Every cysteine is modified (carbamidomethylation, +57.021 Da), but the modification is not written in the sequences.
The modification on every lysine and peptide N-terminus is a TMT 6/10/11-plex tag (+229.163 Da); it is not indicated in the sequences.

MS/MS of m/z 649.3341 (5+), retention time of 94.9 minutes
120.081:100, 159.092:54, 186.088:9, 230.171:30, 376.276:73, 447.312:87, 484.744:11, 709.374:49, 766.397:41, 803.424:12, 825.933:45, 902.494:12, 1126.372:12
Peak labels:
* 376.276 = y1 +K
* 447.312 = y2 +A
* 803.424 = b6
* 902.494 = b7 +V
* 709.374 = b11²⁺
* 766.397 = b12²⁺ +N
* 186.088 = internal-GQ
* 120.081 = imm F
* 159.092 = imm W
* 230.171 = cleaved tag
Peptide matches:
1) SGPFGQVFRPDNFVFGQSGAGNNWAK (low, 60%)
2) something else (low, 40%)

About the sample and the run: The sample is from Danio rerio. Sample details: material: testis; time: 21 days exposure. The protease here was trypsin. Data acquired on Q Exactive.